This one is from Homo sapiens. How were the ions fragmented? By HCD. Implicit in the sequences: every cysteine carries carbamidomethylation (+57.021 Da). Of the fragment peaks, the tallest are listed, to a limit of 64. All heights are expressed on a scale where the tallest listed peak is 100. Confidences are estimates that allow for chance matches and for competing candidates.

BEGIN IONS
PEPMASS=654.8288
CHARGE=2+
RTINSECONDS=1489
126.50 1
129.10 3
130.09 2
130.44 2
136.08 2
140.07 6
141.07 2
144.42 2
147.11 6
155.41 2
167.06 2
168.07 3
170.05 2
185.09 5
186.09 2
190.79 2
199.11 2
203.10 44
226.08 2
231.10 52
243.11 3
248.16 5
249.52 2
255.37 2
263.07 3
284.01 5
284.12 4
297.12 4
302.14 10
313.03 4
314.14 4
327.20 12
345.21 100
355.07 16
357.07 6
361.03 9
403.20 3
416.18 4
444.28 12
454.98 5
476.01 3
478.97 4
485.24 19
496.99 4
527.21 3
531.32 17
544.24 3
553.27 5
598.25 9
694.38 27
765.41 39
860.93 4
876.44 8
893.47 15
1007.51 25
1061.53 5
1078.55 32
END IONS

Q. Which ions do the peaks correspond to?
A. 147.11 (y1 +K) | 248.16 (y2 +T) | 345.21 (y3 +P) | 444.28 (y4 +V) | 531.32 (y5 +S) | 694.38 (y6 +Y) | 765.41 (y7 +A) | 893.47 (y8 +Q) | 1007.51 (y9 +N) | 1078.55 (y10 +A) | 231.10 (b2 +TE) | 302.14 (b3 +A) | 416.18 (b4 +N) | 544.24 (b5 +Q) | 129.10 (y1-H2O) | 130.09 (y1-NH3) | 327.20 (y3-H2O) | 876.44 (y8-NH3) | 1061.53 (y10-NH3) | 284.12 (b3-H2O) | 527.21 (b5-NH3) | 598.25 (b6-NH3) | 203.10 (a2) | 186.09 (AN internal) | 199.11 (PT internal) | 243.11 (NQ internal) | 314.14 (ANQ internal) | 136.08 (immonium Y)

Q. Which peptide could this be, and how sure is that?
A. {"TEANQAYSVPTK": 0.99}

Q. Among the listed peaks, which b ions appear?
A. b2, b3, b4 and b5.

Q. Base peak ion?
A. That's y3 at m/z 345.21, in other words the last 3 residues (PTK), charge 1+.

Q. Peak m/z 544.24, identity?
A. The ion b5 gives the peak at m/z 544.24; it corresponds to the first 5 residues (TEANQ), charge 1+.

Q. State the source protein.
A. Microphthalmia-associated transcription factor (MITF, O75030), residues 465 to 476.